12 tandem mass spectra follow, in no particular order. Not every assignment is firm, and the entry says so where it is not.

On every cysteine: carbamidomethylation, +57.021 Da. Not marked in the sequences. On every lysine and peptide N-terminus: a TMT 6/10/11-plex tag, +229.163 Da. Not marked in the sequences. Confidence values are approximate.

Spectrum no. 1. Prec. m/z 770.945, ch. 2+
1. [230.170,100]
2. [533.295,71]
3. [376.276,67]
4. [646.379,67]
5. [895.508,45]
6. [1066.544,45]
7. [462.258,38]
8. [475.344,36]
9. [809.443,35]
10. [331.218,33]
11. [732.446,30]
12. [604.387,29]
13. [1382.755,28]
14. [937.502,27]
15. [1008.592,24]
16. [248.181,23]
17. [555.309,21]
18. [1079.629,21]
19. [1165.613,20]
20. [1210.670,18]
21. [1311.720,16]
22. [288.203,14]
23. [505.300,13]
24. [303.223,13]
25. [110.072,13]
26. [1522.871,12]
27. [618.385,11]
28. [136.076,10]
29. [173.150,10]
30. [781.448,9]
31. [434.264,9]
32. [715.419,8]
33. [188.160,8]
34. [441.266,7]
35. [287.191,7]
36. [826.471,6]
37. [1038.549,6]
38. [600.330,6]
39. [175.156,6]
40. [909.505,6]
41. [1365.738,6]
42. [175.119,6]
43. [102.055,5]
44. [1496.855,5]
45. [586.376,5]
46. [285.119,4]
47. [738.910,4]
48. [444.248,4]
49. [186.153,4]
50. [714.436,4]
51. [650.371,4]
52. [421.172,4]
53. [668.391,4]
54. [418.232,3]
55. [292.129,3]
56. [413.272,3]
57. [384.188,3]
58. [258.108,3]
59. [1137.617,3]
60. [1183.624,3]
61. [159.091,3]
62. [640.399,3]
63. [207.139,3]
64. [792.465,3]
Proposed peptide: TMALYQEVK - very strong
Elemental formula: C64[13C]8H119N13[15N]2O19S
Calculated monoisotopic mass: 1539.8736 Da
Intensity explained: 78%
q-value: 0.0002
Order not fixed by the main ion series: none
Ions assigned:
ion	m/z
imm(E)	102.06
imm(Y)	136.08
cleaved tag	230.17
int QE	258.11
int YQ	292.13
a1	303.22
b1	331.22
y1	376.28
int YQE	421.17
a2	434.26
b2-H2O	444.25
b2	462.26
y2	475.34
a3	505.30
b3	533.30
y3-H2O	586.38
y3	604.39
a4	618.39
b4	646.38
y4-H2O	714.44
y4-NH3	715.42
y4	732.45
a5	781.45
b5	809.44
y5	895.51
a6	909.51
b6	937.50
y6	1008.59
a7	1038.55
b7	1066.54
y7	1079.63
a8	1137.62
b8	1165.61
y8	1210.67

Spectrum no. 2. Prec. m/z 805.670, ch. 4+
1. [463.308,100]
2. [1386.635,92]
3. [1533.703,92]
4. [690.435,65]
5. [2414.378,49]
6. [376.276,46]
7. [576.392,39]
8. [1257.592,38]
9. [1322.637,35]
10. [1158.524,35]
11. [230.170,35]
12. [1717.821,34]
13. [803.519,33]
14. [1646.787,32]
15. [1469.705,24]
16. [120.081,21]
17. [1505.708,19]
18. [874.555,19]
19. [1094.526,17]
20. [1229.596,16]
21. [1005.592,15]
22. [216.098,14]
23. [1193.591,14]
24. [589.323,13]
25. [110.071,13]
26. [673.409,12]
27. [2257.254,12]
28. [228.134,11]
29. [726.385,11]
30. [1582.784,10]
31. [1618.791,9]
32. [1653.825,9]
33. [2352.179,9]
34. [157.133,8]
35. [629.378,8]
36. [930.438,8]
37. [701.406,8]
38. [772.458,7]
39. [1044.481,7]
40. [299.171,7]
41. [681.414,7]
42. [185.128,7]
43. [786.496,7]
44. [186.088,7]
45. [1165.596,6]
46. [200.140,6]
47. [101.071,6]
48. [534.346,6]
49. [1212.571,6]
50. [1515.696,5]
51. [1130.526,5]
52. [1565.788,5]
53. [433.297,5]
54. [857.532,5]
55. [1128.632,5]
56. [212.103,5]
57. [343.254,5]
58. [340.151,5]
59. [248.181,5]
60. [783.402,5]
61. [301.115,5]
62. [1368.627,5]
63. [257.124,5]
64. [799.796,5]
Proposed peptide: MIDHGM[+15.9949]NNVEFIAINTDGQALNLSK - very strong
Elemental formula: C133[13C]8H229N35[15N]2O44S2
Calculated monoisotopic mass: 3218.6470 Da
Intensity explained: 85%
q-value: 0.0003
Order not fixed by the main ion series: M1-D3, I14-Q19
Ions assigned:
ion	m/z
imm(Q)	101.07
imm(H)	110.07
imm(F)	120.08
int IA-CO	157.13
int IA	185.13
int GQ	186.09
int IN-CO	200.14
int NT	216.10
int IN	228.13
cleaved tag	230.17
int GQA	257.12
int AIN	299.17
int DGQ	301.12
y1	376.28
y2	463.31
y3	576.39
b3	589.32
y4-NH3	673.41
y4	690.44
b4	726.39
b5	783.40
y5-NH3	786.50
y5	803.52
y6-NH3	857.53
y6	874.56
b6	930.44
b7	1044.48
b8-CH4SO	1094.53
a8	1130.53
b8	1158.52
b9-CH4SO	1193.59
a9	1229.60
b9	1257.59
b22 2+	1322.64
b10-H2O	1368.63
b10	1386.64
b11-CH4SO	1469.71
a11	1505.71
b11-H2O	1515.70
b11	1533.70
b12-CH4SO	1582.78
a12	1618.79
b12	1646.79
b13-CH4SO	1653.83
b13	1717.82

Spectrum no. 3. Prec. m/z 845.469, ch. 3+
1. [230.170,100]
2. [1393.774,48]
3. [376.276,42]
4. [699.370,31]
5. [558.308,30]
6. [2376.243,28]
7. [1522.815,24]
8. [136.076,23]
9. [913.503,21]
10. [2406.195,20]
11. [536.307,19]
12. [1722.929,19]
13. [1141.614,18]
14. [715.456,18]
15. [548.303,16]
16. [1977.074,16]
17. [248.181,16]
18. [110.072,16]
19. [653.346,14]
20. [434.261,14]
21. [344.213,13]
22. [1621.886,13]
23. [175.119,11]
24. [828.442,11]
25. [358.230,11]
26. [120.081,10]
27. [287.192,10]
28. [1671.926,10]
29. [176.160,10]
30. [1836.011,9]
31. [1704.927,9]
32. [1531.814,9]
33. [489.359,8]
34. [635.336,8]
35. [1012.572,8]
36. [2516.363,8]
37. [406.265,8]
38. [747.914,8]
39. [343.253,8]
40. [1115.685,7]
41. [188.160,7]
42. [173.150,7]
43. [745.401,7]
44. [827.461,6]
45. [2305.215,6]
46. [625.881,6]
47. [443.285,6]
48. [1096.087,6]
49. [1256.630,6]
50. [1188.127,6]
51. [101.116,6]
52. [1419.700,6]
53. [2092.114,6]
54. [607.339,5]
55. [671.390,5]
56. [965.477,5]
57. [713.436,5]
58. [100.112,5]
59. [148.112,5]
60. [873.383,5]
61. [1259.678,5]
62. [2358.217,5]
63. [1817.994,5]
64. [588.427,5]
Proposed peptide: NVDLSKYDEVTIYCK - strong
Elemental formula: C105[13C]12H187N22[15N]3O34S
Calculated monoisotopic mass: 2533.3707 Da
Intensity explained: 57%
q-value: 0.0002
Order not fixed by the main ion series: S5-K6
Ions assigned:
ion	m/z
imm(Y)	136.08
cleaved tag	230.17
b1	344.21
y1	376.28
b2	443.29
y2	536.31
b3	558.31
b4	671.39
y3	699.37
y5	913.50
y6	1012.57
y14 2+	1096.09
b6	1115.69
y7	1141.61
y8	1256.63
b8	1393.77
y9	1419.70
b9	1522.82
b10	1621.89
b11-H2O	1704.93
b11	1722.93
b12-H2O	1817.99
b12	1836.01
y12	1977.07
y13	2092.11

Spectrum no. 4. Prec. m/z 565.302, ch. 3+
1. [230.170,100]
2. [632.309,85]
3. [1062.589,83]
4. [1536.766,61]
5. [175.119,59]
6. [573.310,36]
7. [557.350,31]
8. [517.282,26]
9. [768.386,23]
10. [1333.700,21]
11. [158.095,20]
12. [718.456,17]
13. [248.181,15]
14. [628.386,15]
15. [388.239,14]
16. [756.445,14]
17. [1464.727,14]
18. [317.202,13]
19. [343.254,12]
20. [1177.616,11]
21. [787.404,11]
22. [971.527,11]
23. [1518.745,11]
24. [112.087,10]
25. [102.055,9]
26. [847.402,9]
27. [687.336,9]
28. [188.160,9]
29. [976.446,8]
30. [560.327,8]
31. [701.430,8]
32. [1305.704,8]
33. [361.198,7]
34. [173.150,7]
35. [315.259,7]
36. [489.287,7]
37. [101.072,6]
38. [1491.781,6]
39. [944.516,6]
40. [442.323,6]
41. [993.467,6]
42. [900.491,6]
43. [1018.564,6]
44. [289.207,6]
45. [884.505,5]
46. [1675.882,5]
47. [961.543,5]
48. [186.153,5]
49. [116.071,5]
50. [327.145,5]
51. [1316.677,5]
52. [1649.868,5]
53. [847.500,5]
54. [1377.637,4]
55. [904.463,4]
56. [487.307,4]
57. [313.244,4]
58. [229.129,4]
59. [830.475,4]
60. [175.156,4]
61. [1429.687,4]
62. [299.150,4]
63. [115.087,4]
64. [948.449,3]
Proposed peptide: SAEDTNEKWR - very strong
Elemental formula: C67[13C]8H118N18[15N]2O24
Calculated monoisotopic mass: 1692.8837 Da
Intensity explained: 59%
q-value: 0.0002
Order not fixed by the main ion series: none
Ions assigned:
ion	m/z
imm(E)	102.06
imm(R-NH3)	112.09
y1-NH3	158.10
y1	175.12
cleaved tag	230.17
a1	289.21
b1	317.20
y2	361.20
b2	388.24
int EK	487.31
a3	489.29
b3	517.28
b4	632.31
y3-NH3	701.43
y3	718.46
y4-NH3	830.48
b6	847.40
y4	847.50
y5-NH3	944.52
a7	948.45
y5	961.54
b7	976.45
y6	1062.59
y7	1177.62
a8	1305.70
b8-NH3	1316.68
b8	1333.70

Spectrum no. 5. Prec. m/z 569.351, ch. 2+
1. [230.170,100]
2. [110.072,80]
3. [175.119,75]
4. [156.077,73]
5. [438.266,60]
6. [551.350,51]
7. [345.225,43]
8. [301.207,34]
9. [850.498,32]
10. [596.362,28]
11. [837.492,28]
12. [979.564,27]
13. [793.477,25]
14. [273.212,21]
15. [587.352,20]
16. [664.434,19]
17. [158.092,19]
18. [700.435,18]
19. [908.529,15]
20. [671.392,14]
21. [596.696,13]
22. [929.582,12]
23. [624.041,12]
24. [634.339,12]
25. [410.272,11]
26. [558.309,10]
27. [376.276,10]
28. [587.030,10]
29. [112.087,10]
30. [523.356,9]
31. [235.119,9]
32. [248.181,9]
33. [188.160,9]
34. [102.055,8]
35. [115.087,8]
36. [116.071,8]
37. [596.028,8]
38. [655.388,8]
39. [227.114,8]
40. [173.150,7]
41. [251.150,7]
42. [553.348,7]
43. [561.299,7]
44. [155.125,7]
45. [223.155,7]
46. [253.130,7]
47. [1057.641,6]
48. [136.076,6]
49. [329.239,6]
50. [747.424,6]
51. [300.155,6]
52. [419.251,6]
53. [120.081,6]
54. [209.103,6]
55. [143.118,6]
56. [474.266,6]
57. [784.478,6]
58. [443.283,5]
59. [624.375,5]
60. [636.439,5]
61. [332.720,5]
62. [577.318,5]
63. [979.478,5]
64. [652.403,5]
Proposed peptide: AHILEGLR - very strong
Elemental formula: C48[13C]4H89N14[15N]O13
Calculated monoisotopic mass: 1136.6869 Da
Intensity explained: 63%
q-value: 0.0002
Order not fixed by the main ion series: none
Ions assigned:
ion	m/z
imm(E)	102.06
imm(H)	110.07
imm(R-NH3)	112.09
y1-NH3	158.09
y1	175.12
int HI-CO	223.16
cleaved tag	230.17
int HI	251.15
a1	273.21
int LEG	300.16
b1	301.21
b4 2+	332.72
y3	345.23
a2	410.27
y7 2+	419.25
b2	438.27
y4	474.27
a3	523.36
b3	551.35
y5	587.35
a4	636.44
b4	664.43
y6	700.44
b5	793.48
y7	837.49
b6	850.50

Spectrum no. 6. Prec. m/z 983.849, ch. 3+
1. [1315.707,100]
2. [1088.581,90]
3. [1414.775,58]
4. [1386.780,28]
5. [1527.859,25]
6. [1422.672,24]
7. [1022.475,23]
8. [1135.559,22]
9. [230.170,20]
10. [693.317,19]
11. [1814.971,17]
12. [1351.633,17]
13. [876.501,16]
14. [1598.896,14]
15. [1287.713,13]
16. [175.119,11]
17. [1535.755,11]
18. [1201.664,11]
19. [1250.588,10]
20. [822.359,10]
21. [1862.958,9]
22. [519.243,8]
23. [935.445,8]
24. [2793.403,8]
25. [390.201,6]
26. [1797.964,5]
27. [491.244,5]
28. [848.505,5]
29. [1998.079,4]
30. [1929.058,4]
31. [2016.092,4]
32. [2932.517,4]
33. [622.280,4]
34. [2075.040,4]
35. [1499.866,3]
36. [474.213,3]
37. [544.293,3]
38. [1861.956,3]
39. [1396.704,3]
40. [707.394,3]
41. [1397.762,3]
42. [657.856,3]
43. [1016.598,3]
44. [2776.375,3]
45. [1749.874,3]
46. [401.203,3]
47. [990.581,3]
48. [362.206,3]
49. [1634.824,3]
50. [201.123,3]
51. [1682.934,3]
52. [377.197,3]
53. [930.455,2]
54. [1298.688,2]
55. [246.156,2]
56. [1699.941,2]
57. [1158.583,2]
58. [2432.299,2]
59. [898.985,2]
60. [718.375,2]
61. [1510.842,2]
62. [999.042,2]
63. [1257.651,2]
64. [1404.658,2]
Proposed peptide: CEKPDLNVIATDISLEAMNMAR - very strong
Elemental formula: C119[13C]8H215N31[15N]2O40S3
Calculated monoisotopic mass: 2948.5175 Da
Intensity explained: 88%
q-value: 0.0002
Order not fixed by the main ion series: P4-D5
Ions assigned:
ion	m/z
y1	175.12
int IS	201.12
cleaved tag	230.17
y2	246.16
a1	362.21
y3	377.20
b1	390.20
int IATD	401.20
y4-NH3	474.21
y4	491.24
b2	519.24
y5	622.28
y6	693.32
y7	822.36
a3	848.51
b3	876.50
b12-H2O 2+	898.99
y8	935.45
b14-H2O 2+	999.04
y9	1022.48
b5	1088.58
y10	1135.56
b6	1201.66
y11	1250.59
a7	1287.71
b7-NH3	1298.69
b7	1315.71
y12	1351.63
a8	1386.78
y13-H2O	1404.66
b8	1414.78
y13	1422.67
a9	1499.87
b9-NH3	1510.84
b9	1527.86
y14	1535.76
b10	1598.90
y15	1634.82
b11	1699.94
b12	1814.97
y17	1861.96

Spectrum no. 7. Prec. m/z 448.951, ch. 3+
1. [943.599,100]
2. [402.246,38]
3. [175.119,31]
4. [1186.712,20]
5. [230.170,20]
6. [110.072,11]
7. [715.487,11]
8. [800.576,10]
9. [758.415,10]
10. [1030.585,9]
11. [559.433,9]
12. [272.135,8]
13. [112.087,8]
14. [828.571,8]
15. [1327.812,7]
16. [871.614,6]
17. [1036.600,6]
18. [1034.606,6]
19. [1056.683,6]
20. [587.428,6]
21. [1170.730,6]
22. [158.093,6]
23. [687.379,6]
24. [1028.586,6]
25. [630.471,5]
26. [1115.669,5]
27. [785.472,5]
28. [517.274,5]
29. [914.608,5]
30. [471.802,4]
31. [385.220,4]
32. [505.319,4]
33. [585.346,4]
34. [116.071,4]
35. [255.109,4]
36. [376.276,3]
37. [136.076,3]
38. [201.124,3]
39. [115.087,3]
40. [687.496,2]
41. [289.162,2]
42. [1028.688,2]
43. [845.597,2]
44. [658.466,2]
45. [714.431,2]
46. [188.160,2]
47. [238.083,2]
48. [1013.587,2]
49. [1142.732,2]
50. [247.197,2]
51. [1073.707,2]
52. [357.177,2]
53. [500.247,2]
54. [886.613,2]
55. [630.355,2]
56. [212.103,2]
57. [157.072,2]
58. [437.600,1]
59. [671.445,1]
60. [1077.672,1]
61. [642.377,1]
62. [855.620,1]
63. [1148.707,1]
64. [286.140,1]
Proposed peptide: KAGIDINR - very strong
Elemental formula: C53[13C]8H107N15[15N]2O16
Calculated monoisotopic mass: 1343.8291 Da
Intensity explained: 68%
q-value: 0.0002
Taxon: Staphylococcus aureus
Order not fixed by the main ion series: none
Ions assigned:
ion	m/z
imm(R-NH3)	112.09
y1-NH3	158.09
y1	175.12
cleaved tag	230.17
y2-NH3	272.14
int GID	286.14
y2	289.16
int AGID	357.18
y3-NH3	385.22
y3	402.25
y4-NH3	500.25
y4	517.27
a1	559.43
b1	587.43
y5	630.36
a2	630.47
b2	658.47
y6	687.38
a3	687.50
b3	715.49
y7	758.42
a4	800.58
b4	828.57
b5	943.60
a6	1028.69
b6	1056.68
a7	1142.73
b7	1170.73

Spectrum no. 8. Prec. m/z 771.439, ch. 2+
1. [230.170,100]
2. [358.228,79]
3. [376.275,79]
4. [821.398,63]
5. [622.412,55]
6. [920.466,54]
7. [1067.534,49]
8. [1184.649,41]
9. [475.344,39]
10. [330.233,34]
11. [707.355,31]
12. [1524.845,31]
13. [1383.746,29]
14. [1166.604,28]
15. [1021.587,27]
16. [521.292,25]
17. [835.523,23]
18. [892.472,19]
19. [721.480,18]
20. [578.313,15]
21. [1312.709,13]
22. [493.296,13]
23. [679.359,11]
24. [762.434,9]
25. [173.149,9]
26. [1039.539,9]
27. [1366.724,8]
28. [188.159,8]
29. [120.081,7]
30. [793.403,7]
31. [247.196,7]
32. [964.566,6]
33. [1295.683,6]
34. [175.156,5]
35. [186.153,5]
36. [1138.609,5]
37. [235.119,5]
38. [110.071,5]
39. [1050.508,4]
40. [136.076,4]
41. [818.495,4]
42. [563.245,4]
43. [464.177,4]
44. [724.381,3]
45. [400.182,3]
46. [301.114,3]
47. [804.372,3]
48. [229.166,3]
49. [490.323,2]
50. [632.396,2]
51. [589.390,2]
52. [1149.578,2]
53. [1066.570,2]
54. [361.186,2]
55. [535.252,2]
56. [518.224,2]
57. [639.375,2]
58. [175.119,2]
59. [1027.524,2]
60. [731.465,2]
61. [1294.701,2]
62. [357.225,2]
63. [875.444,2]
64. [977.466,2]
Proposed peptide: QYGENVFVK - very strong
Elemental formula: C66[13C]8H114N14[15N]2O19
Calculated monoisotopic mass: 1540.8655 Da
Intensity explained: 84%
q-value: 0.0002
Order not fixed by the main ion series: none
Ions assigned:
ion	m/z
imm(F)	120.08
imm(Y)	136.08
cleaved tag	230.17
int GEN	301.11
a1	330.23
b1	358.23
int NVF	361.19
y1	376.28
int GENV	400.18
int YGEN	464.18
y2	475.34
a2	493.30
b2	521.29
b3	578.31
y3	622.41
a4	679.36
b4	707.36
y4	721.48
prec-H2O 2+	762.43
a5	793.40
b5-NH3	804.37
y5-NH3	818.50
b5	821.40
y5	835.52
a6	892.47
b6	920.47
y6	964.57
y7	1021.59
a7	1039.54
b7-NH3	1050.51
b7	1067.53
a8	1138.61
b8-NH3	1149.58
b8	1166.60
y8	1184.65

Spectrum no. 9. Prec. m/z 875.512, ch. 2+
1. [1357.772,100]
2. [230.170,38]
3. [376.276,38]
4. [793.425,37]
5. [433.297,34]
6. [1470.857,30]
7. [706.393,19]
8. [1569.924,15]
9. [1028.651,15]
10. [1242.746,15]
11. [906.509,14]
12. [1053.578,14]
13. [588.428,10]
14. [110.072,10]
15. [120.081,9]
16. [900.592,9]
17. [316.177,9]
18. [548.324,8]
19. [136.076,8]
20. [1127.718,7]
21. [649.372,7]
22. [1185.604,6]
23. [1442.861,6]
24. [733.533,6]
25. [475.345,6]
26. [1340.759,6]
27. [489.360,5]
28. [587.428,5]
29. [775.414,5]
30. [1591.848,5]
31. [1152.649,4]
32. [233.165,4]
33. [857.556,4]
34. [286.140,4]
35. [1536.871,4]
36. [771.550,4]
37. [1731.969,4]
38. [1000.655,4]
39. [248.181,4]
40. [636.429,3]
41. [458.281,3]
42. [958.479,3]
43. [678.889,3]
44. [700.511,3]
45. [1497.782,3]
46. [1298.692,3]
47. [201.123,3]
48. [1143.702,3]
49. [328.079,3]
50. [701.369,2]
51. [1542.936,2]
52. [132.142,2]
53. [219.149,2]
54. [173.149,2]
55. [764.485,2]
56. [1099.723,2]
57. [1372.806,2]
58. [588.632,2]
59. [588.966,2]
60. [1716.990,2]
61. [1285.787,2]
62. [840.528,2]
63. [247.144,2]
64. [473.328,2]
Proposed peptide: EQVDQITAIFK - weak
Ions assigned:
ion	m/z
imm(F)	120.08
cleaved tag	230.17
y1	376.28
y3	636.43
b4	701.37

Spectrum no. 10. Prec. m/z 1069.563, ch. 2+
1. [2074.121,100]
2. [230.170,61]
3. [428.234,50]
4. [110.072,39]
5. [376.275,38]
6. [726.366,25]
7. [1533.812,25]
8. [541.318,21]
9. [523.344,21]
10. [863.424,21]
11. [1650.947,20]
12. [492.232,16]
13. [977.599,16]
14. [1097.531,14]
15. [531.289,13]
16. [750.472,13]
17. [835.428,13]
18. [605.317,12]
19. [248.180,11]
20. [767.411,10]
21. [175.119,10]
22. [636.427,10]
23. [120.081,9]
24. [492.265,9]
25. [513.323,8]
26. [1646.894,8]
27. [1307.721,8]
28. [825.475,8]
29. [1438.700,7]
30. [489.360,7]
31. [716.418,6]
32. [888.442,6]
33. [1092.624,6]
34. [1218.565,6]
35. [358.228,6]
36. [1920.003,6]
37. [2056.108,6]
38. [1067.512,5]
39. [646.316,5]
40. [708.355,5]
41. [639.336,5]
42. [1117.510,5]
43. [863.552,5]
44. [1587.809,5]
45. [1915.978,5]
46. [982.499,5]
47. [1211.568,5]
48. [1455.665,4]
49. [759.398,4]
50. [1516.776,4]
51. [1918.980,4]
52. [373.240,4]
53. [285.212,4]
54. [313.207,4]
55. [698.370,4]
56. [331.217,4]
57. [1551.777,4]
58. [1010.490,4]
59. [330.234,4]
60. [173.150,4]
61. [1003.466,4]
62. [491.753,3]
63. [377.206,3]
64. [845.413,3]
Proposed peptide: M[+15.9949]DLPESQDNLNLFK - very strong
Elemental formula: C88[13C]8H154N20[15N]2O30S
Calculated monoisotopic mass: 2137.1131 Da
Intensity explained: 48%
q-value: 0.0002
Taxon: Staphylococcus aureus
Order not fixed by the main ion series: P4-E5, S6-Q7
Ions assigned:
ion	m/z
imm(F)	120.08
cleaved tag	230.17
y1	376.28
b1	377.21
b2-CH4SO	428.23
b2	492.23
y2	523.34
b3-CH4SO	541.32
b3	605.32
y3	636.43
y4	750.47
y11 2+	767.41
y5	863.55
y6	977.60
b7-CH4SO	982.50
y7	1092.62
b8-CH4SO	1097.53
b9-CH4SO	1211.57
y9	1307.72
b11-CH4SO	1438.70
y11-NH3	1516.78
y11	1533.81
b12-CH4SO	1551.78
y12	1646.89

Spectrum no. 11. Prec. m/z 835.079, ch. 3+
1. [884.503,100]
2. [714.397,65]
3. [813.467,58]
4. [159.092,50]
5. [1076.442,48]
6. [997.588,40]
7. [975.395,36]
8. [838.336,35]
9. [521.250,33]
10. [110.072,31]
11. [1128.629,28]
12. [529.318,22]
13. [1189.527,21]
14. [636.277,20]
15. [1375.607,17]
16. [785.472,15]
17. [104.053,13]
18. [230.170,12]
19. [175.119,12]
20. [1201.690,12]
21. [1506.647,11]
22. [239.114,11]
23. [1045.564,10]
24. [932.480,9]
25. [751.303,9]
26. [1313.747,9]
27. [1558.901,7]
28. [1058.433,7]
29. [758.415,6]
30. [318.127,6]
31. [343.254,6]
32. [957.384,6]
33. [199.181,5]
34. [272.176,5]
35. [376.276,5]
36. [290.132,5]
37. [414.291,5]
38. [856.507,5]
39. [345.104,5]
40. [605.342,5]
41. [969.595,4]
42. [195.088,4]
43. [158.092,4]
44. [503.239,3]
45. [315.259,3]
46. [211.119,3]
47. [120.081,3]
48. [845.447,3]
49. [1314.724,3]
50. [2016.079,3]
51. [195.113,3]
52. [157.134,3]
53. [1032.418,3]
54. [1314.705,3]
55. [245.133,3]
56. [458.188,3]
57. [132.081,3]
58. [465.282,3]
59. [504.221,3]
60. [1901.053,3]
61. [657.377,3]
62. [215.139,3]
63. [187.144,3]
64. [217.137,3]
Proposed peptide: LADQGVAIMWITHSDDQSMR - very strong
Elemental formula: C104[13C]4H172N29[15N]O34S2
Calculated monoisotopic mass: 2502.2198 Da
Intensity explained: 87%
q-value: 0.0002
Order not fixed by the main ion series: Q17-M19
Ions assigned:
ion	m/z
imm(M)	104.05
imm(H)	110.07
y1-NH3	158.09
imm(W)	159.09
y1	175.12
int IT-CO	187.14
int TH-CO	211.12
int IT	215.14
int IM-CO	217.14
cleaved tag	230.17
int TH	239.11
int IM	245.13
int MW-CO	290.13
a1	315.26
int MW	318.13
b1	343.25
b2	414.29
y4-H2O	503.24
y4-NH3	504.22
y4	521.25
b3	529.32
y5	636.28
b4	657.38
b5	714.40
y6	751.30
a6	785.47
b6	813.47
y7	838.34
a7	856.51
b7	884.50
y8-H2O	957.38
a8	969.60
y8	975.40
b8	997.59
y9-H2O	1058.43
y9	1076.44
b9	1128.63
y10	1189.53
b10	1314.71
y11	1375.61
y12	1506.65

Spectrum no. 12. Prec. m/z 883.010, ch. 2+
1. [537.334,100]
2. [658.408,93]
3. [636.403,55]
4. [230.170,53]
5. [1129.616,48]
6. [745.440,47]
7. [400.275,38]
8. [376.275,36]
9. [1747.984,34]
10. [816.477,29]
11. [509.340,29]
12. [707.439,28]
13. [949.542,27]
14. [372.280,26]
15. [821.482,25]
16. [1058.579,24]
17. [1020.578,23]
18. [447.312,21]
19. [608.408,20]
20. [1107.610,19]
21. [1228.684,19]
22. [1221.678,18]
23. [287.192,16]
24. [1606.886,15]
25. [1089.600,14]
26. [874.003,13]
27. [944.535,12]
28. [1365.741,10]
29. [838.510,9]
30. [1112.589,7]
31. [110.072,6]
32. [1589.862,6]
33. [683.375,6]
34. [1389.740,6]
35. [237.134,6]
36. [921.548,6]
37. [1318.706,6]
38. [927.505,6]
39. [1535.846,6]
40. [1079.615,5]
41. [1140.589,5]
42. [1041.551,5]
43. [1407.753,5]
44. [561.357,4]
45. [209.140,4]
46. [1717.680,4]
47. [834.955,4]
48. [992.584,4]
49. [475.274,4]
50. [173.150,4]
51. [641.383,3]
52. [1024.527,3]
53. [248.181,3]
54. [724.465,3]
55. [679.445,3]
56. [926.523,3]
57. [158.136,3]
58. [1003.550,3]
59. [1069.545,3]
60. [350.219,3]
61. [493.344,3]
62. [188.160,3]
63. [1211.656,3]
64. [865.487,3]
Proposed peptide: GLHVANQASPNAK - very strong
Elemental formula: C71[13C]8H131N21[15N]2O22
Calculated monoisotopic mass: 1764.0048 Da
Intensity explained: 87%
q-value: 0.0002
Order not fixed by the main ion series: none
Ions assigned:
ion	m/z
imm(H)	110.07
int HV-CO	209.14
cleaved tag	230.17
int HV	237.13
b1	287.19
int LHV	350.22
a2	372.28
y1	376.28
b2	400.28
y2	447.31
b7 2+	475.27
a3	509.34
b3	537.33
y3	561.36
a4	608.41
b4	636.40
y4-NH3	641.38
y4	658.41
a5	679.45
y11 2+	683.38
b5	707.44
y5	745.44
y6	816.48
b6	821.48
prec-H2O 2+	874.00
a7	921.55
y7-H2O	926.52
y7-NH3	927.51
y7	944.54
b7	949.54
a8	992.58
b8-NH3	1003.55
b8	1020.58
y8-NH3	1041.55
y8	1058.58
a9	1079.62
b9-H2O	1089.60
b9	1107.61
y9-NH3	1112.59
y9	1129.62
y10-NH3	1211.66
y10	1228.68
b11	1318.71
y11	1365.74
b12	1389.74

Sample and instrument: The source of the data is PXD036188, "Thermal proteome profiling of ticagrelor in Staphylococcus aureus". Source organism: Staphylococcus aureus. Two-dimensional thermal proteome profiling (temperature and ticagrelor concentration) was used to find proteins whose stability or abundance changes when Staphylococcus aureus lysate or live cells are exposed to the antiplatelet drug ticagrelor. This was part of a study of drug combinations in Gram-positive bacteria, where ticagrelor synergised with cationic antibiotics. The proteins had been digested by trypsin. The mass spectrometer used for acquisition was Q Exactive.